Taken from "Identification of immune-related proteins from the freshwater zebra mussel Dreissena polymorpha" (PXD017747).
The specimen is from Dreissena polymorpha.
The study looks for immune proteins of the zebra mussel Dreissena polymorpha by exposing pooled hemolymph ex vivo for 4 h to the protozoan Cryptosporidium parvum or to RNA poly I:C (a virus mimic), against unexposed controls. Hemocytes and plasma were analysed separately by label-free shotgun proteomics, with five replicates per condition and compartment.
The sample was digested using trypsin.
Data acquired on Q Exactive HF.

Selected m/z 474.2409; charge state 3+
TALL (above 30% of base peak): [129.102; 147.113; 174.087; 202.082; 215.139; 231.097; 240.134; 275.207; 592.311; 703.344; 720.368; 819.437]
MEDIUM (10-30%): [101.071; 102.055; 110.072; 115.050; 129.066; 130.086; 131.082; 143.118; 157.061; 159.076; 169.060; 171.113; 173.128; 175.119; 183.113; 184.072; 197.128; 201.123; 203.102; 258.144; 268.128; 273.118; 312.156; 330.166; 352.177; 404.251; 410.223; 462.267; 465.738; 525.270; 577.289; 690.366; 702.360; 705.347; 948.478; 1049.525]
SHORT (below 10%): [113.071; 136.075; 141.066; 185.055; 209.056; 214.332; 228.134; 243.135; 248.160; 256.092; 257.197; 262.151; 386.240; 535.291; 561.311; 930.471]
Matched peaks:
m/z 101.071: immonium Q
m/z 102.055: immonium E
m/z 129.102: y1-H2O
m/z 130.086: y1-NH3
m/z 131.082: internal SA-CO
m/z 141.066: internal SA-H2O
m/z 143.118: internal AV-CO
m/z 147.113: y1
m/z 159.076: internal SA
m/z 171.113: internal AV
m/z 173.128: internal VT-CO
m/z 174.087: a2
m/z 183.113: internal VT-H2O
m/z 184.072: b2-H2O
m/z 185.055: b2-NH3
m/z 201.123: internal VT
m/z 202.082: b2
m/z 203.102: internal TE-CO
m/z 228.134: internal VQ
m/z 231.097: internal TE
m/z 240.134: internal EK-H2O
m/z 256.092: b3-NH3
m/z 257.197: y2-H2O
m/z 258.144: internal EK
m/z 273.118: b3
m/z 275.207: y2
m/z 312.156: internal VTE-H2O
m/z 330.166: internal VTE
m/z 352.177: y6-NH3²⁺
m/z 386.240: y3-H2O
m/z 404.251: y3
m/z 410.223: y7²⁺
m/z 465.738: y8-H2O²⁺
m/z 525.270: y9²⁺
m/z 535.291: y4
m/z 592.311: y5
m/z 702.360: y6-H2O
m/z 703.344: y6-NH3
m/z 720.368: y6
m/z 819.437: y7
m/z 930.471: y8-H2O
m/z 948.478: y8
m/z 1049.525: y9
Likeliest peptide: NSAVTEVQGMEKK (confidence 99%)
Elemental formula: C58H101N17O22S | Calculated mass: 1419.7028 Da | Precursor mass error: -1.3 ppm | Matched intensity: 76% | Backbone bonds with an ion: 11 of 12 | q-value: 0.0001 | Precursor neutral mass: 1419.701 Da